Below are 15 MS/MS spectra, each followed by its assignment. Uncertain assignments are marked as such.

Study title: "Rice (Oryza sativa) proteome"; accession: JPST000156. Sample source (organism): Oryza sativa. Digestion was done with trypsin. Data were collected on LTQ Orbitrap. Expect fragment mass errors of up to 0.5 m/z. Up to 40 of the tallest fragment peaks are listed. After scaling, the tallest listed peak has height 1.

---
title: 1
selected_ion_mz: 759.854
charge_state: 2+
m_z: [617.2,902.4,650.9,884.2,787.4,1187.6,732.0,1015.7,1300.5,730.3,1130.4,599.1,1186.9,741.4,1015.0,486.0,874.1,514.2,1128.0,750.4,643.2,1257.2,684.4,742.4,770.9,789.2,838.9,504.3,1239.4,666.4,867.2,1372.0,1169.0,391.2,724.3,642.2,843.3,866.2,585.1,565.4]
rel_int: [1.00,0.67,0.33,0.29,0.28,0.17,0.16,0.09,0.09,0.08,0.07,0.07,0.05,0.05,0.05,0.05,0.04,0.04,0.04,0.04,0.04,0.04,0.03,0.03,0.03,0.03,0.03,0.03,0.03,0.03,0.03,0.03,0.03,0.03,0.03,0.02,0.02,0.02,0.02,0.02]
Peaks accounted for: 391.2 is y3 +EDK | 730.3 is y6 +LPE | 787.4 is y7 +G | 902.4 is y8 +D | 1015.7 is y9 +L | 1130.4 is y10 +D | 1187.6 is y11 +G | 1300.5 is y12 +L | 650.9 is y12^2 | 504.3 is b5 | 732.0 is b7 +LD | 789.2 is b8 +G | 486.0 is b5-H2O | 1239.4 is b12-H2O | 617.2 is y5 or b6 | 884.2 is b9-H2O or y8-H2O
Matches:
1. SMLGDLDGLPEEDK, probability 99%

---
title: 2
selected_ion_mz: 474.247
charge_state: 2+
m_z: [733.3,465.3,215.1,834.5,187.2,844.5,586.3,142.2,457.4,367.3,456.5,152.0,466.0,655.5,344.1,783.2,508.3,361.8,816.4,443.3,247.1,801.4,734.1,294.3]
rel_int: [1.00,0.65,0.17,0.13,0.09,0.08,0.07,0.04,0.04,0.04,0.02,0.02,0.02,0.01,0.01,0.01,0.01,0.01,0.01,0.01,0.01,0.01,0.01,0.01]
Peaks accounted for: 457.4 is y3 +YFK | 586.3 is y4 +E | 733.3 is y5 +F | 367.3 is y5^2 | 834.5 is y6 +T | 215.1 is b2 +LT | 801.4 is b6 | 187.2 is a2 | 465.3 is precursor-H2O^2
Matches:
1. LTFEYFK, probability 99%

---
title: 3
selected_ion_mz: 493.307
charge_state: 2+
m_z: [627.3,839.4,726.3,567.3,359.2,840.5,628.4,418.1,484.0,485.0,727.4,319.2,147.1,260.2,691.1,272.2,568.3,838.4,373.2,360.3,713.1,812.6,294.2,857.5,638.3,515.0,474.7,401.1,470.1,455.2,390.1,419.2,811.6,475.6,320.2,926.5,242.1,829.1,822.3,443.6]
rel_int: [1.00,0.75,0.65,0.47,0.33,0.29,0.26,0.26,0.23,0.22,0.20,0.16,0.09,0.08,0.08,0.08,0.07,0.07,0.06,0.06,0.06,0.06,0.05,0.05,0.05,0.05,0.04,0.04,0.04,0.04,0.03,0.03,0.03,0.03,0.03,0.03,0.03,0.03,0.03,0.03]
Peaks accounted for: 147.1 is y1 +K | 260.2 is y2 +L | 359.2 is y3 +V | 455.2 is b4 | 627.3 is b6 +GD | 726.3 is b7 +V | 839.4 is b8 +L | 822.3 is b8-NH3 | 484.0 is precursor-H2O^2 | 360.3 is y3 13C | 628.4 is b6 13C | 727.4 is b7 13C | 840.5 is b8 13C
Matches:
1. RANIGDVLK, probability 99%

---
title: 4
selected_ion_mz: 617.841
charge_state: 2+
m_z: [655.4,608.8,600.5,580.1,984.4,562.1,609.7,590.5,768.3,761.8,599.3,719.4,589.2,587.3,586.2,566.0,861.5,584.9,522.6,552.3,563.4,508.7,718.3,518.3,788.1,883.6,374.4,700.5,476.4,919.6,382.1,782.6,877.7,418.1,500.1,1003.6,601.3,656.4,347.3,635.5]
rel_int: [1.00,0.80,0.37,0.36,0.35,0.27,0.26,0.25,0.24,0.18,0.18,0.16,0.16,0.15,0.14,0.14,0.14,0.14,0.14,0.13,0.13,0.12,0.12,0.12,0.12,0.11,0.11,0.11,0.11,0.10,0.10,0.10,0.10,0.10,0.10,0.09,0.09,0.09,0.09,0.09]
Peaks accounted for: 655.4 is y6 | 768.3 is y7 +L | 984.4 is y9 +SE | 580.1 is b5 | 562.1 is b5-H2O | 608.8 is precursor-H2O^2 | 656.4 is y6 13C
Matches:
1. SYSELPLAAQR, probability 90%

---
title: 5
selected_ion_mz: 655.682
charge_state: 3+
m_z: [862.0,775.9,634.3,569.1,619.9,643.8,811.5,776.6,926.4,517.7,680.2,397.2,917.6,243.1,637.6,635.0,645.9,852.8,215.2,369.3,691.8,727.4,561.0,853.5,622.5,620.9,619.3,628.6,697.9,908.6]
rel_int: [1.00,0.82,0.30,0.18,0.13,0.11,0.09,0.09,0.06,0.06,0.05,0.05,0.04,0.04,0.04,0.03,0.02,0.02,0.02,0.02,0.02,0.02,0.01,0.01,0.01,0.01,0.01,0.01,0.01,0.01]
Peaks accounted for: 634.3 is y10^2 | 775.9 is y13^2 +PAD | 517.7 is y13^3 | 811.5 is y14^2 +A | 862.0 is y15^2 +T | 926.4 is y16^2 +E | 243.1 is b2 +IE | 569.1 is y15-H2O^3 | 917.6 is y16-H2O^2 | 397.2 is b4-H2O | 680.2 is b7-H2O | 215.2 is a2
Matches:
1. IETAPADFRFPTTNQTR, probability 99%

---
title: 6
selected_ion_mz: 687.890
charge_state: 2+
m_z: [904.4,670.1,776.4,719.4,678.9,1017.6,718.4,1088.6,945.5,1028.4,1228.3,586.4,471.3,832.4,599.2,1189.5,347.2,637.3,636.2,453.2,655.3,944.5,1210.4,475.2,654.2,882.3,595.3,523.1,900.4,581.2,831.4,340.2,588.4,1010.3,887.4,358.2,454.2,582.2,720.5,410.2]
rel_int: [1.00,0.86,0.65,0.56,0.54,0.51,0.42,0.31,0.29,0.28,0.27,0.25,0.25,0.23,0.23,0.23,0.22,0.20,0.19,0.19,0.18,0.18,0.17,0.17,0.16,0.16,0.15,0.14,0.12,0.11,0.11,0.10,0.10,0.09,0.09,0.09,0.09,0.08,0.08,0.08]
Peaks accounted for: 347.2 is y3 +SIK | 475.2 is y4 +Q | 588.4 is y5 +I | 776.4 is y7 +ST | 904.4 is y8 +Q | 1017.6 is y9 +I | 1088.6 is y10 +A | 1189.5 is y11 +T | 595.3 is y11^2 | 358.2 is b4 | 471.3 is b5 +I | 599.2 is b6 +Q | 900.4 is b9 +STI | 1028.4 is b10 +Q | 887.4 is y8-NH3 | 586.4 is y11-H2O^2 | 340.2 is b4-H2O | 453.2 is b5-H2O | 581.2 is b6-H2O | 882.3 is b9-H2O | 1010.3 is b10-H2O | 1210.4 is b12-H2O | 678.9 is precursor-H2O^2
Matches:
1. GQTAIQSTIQSIK, probability 99%

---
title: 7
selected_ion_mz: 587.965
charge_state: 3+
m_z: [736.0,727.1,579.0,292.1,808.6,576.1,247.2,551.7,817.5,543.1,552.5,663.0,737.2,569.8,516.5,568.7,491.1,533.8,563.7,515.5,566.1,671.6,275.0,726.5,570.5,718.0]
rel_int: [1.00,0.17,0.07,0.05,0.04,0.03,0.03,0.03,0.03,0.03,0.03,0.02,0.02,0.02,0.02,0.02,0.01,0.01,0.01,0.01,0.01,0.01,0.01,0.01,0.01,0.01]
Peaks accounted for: 736.0 is y13^2 | 292.1 is b2 +YK | 808.6 is b14^2 | 727.1 is y13-H2O^2
Matches:
1. YKPESC(+57.02)TLQAHKGDK, probability 60%
2. something unlisted, probability 40%

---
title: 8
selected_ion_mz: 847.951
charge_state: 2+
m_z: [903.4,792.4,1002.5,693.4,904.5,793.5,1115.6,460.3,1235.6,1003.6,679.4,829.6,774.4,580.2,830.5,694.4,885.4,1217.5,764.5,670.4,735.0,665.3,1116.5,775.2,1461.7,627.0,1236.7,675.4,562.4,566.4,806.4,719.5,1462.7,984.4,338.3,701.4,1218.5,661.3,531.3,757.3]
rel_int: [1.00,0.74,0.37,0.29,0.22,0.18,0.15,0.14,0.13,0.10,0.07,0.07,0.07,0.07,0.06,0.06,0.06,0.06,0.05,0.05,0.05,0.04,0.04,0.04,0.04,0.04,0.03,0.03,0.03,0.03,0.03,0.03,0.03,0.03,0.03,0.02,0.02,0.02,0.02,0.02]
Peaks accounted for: 460.3 is y4 | 531.3 is y5 +A | 719.5 is y7 +ST | 806.4 is y8 +S | 903.4 is y9 +P | 1002.5 is y10 +V | 1115.6 is y11 +L | 627.0 is y12^2 +H | 670.4 is y13^2 +S | 735.0 is y14^2 +E | 580.2 is b5 | 693.4 is b6 +L | 792.4 is b7 +V | 1235.6 is b12 | 1461.7 is b14 +PE | 701.4 is y7-H2O | 885.4 is y9-H2O | 984.4 is y10-H2O | 661.3 is y13-H2O^2 | 338.3 is b3-H2O | 675.4 is b6-H2O | 774.4 is b7-H2O | 665.3 is a6 | 764.5 is a7 | 694.4 is b6 13C | 775.2 is b7-H2O 13C | 793.5 is b7 13C | 904.5 is y9 13C | 1003.6 is y10 13C | 1116.5 is y11 13C | 1236.7 is b12 13C | 1462.7 is b14 13C
Matches:
1. LLESHLVPSSTAPESK, probability 99%

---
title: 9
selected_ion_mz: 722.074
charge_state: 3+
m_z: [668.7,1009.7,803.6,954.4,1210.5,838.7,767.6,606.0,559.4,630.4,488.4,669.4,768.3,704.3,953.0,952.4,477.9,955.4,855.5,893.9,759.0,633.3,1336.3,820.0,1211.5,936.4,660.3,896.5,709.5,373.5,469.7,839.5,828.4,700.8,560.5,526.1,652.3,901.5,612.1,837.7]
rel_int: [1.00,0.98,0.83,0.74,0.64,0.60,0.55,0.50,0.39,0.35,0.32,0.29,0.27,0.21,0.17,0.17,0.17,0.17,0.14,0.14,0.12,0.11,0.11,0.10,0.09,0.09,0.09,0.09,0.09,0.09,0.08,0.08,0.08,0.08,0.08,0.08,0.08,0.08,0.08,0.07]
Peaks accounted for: 373.5 is y3 +IIK | 488.4 is y4 +D | 559.4 is y5 +A | 630.4 is y6 +A | 828.4 is y8 +VV | 1210.5 is y12 | 606.0 is y12^2 | 855.5 is b8 | 954.4 is b9 +V | 477.9 is b9^2 | 526.1 is b10^2 +P | 633.3 is b12^2 +VD | 668.7 is b13^2 +A | 767.6 is b15^2 +VV | 803.6 is b16^2 +A | 838.7 is b17^2 +A | 896.5 is b18^2 +D | 953.0 is b19^2 +I | 1009.7 is b20^2 +I | 837.7 is b8-H2O | 936.4 is b9-H2O | 709.5 is b14-H2O^2 | 759.0 is b15-H2O^2 | 560.5 is y5 13C | 955.4 is b9 13C | 1211.5 is y12 13C
Matches:
1. PQLSLTTNVPVDAVVAADIIK, probability 90%

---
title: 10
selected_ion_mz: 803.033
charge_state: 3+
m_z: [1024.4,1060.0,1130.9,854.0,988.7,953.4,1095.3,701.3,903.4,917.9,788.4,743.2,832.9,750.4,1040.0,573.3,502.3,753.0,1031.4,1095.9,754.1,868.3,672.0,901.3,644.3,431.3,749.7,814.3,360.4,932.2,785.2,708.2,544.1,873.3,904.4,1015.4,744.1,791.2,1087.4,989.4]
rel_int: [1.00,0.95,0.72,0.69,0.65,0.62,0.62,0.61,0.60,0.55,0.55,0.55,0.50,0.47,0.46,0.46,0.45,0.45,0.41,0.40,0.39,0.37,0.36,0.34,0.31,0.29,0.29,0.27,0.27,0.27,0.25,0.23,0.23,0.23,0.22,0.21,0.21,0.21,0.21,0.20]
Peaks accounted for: 431.3 is y5 | 502.3 is y6 +A | 573.3 is y7 +A | 644.3 is y8 +A | 701.3 is y9 +G | 788.4 is y10 +S | 903.4 is y11 +D | 1031.4 is y13 +GA | 832.9 is y20^2 | 868.3 is y21^2 +A | 932.2 is y23^2 +GA | 1040.0 is y26^2 +SGA | 544.1 is b7 | 743.2 is b10 +GAA | 814.3 is b11 +A | 901.3 is b12 +S | 1087.4 is b14 +DA | 753.0 is b19^2 | 854.0 is b21^2 +DS | 917.9 is b23^2 +GA | 953.4 is b24^2 +A | 988.7 is b25^2 +A | 1024.4 is b26^2 +A | 1060.0 is b27^2 +A | 1095.3 is b28^2 +A | 1130.9 is b29^2 +A | 708.2 is b18-H2O^2 | 873.3 is b22-H2O^2 | 1015.4 is b26-H2O^2 | 744.1 is b10 13C | 904.4 is y11 13C
Matches:
1. SAAVSGAGAAASDADSSGADSGAAAAAAAK, probability 99%

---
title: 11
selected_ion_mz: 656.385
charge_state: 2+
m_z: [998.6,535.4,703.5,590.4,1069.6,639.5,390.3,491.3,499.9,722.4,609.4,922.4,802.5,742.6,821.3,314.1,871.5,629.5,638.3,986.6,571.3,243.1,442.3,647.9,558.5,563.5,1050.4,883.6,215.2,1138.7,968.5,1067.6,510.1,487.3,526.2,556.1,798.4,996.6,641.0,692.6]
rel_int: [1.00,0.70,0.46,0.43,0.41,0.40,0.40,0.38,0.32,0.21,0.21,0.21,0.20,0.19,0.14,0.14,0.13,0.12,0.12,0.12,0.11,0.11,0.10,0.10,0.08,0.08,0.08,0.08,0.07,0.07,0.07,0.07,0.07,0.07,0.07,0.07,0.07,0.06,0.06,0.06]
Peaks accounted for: 390.3 is y4 | 491.3 is y5 +T | 590.4 is y6 +V | 703.5 is y7 +I | 802.5 is y8 +V | 998.6 is y10 +PV | 499.9 is y10^2 | 1069.6 is y11 +A | 535.4 is y11^2 | 243.1 is b2 +LE | 314.1 is b3 +A | 510.1 is b5 +PV | 609.4 is b6 +V | 722.4 is b7 +I | 821.3 is b8 +V | 922.4 is b9 +T | 1050.4 is b11 +GA | 883.6 is y9-H2O | 442.3 is y9-H2O^2 | 215.2 is a2
Matches:
1. LEAPVVIVTGASR, probability 99%

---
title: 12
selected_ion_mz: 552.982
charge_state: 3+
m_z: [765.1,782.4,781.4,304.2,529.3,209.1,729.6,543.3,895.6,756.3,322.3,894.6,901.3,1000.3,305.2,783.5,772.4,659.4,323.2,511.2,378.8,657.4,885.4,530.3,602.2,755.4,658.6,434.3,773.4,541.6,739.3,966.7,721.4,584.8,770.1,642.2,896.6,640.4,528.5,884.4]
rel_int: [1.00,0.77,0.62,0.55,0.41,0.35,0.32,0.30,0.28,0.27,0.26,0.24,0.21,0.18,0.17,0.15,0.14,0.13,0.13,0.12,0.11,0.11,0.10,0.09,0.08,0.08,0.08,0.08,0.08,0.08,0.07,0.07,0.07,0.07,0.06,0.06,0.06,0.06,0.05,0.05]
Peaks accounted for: 529.3 is y4 | 657.4 is y5 +K | 378.8 is y6^2 +V | 885.4 is y7 +E | 528.5 is y9^2 +GL | 584.8 is y10^2 +L | 729.6 is y12^2 +C(+57.02)E | 765.1 is y13^2 +A | 602.2 is b5 | 659.4 is b6 +G | 772.4 is b7 +L | 901.3 is b8 +E | 1000.3 is b9 +V | 511.2 is y4-H2O | 739.3 is y6-NH3 | 434.3 is y7-H2O^2 | 642.2 is b6-NH3 | 884.4 is b8-NH3 | 530.3 is y4 13C | 773.4 is b7 13C
Matches:
1. KAC(+57.02)ELGLEVKPWVK, probability 99%

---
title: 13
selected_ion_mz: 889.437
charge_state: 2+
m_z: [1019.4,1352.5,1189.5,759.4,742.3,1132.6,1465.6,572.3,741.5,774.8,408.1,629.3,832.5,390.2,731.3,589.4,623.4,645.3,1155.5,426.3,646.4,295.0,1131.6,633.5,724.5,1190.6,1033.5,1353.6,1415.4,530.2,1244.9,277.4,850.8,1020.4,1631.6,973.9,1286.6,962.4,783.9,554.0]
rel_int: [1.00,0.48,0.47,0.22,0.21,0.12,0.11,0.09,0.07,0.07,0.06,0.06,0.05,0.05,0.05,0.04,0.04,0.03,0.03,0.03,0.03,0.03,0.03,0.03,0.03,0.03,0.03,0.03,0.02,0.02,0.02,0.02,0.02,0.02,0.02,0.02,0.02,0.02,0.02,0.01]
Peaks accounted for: 623.4 is y5 | 1019.4 is y9 | 1132.6 is y10 +L | 1189.5 is y11 +G | 1352.5 is y12 +Y | 1465.6 is y13 +L | 832.5 is y15^2 +PT | 426.3 is b4 | 589.4 is b5 +Y | 759.4 is b7 +GL | 1155.5 is b11 | 1286.6 is b12 +M | 1631.6 is b15 +ETD | 724.5 is y13-H2O^2 | 295.0 is b3-H2O | 408.1 is b4-H2O | 572.3 is b5-NH3 | 629.3 is b6-NH3 | 741.5 is b7-H2O | 742.3 is b7-NH3 | 731.3 is a7 | 1020.4 is y9 13C | 1190.6 is y11 13C | 1353.6 is y12 13C
Matches:
1. NPTLYGLPADIMETDK, probability 99%

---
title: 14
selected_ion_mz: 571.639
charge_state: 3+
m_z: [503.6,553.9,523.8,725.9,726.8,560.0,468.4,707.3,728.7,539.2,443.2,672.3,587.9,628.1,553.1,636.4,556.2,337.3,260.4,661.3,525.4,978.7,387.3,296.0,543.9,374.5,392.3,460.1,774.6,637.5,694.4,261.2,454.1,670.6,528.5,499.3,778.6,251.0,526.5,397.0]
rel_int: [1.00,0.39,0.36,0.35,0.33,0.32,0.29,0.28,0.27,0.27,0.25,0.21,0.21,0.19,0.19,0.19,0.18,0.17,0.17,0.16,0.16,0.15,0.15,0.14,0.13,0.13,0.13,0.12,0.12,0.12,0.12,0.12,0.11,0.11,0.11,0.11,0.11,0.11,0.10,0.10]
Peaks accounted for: 374.5 is y3 +LNK | 707.3 is y6 +ADF | 778.6 is y7 +A | 978.7 is y9 +EA | 468.4 is b9^2 | 503.6 is b10^2 +A | 670.6 is b13^2 +ADF | 587.9 is b12-H2O^2 | 539.2 is y10^2 or b11^2 | 636.4 is y5 or b6
Matches:
1. ANLEHAVEAAADFLNK, probability 90%

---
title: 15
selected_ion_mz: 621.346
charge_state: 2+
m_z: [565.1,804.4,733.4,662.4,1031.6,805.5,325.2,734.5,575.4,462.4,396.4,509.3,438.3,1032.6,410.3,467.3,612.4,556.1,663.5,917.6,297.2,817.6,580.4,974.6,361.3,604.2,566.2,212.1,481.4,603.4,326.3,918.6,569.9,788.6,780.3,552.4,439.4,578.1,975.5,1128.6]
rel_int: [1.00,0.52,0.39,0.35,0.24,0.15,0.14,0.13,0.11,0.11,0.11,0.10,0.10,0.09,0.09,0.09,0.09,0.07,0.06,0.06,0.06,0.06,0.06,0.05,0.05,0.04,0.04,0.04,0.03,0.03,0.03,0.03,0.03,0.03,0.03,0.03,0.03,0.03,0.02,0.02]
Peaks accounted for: 361.3 is y3 +GER | 462.4 is y4 +T | 575.4 is y5 +L | 662.4 is y6 +S | 733.4 is y7 +A | 804.4 is y8 +A | 917.6 is y9 +L | 974.6 is y10 +G | 1031.6 is y11 +G | 1128.6 is y12 +P | 565.1 is y12^2 | 325.2 is b4 | 438.3 is b5 +L | 509.3 is b6 +A | 580.4 is b7 +A | 297.2 is a4 | 410.3 is a5 | 481.4 is a6 | 552.4 is a7 | 612.4 is precursor-H2O^2 | 439.4 is b5 13C | 663.5 is y6 13C | 734.5 is y7 13C | 805.5 is y8 13C | 918.6 is y9 13C | 975.5 is y10 13C | 1032.6 is y11 13C
Matches:
1. LPGGLAASLTGER, probability 99%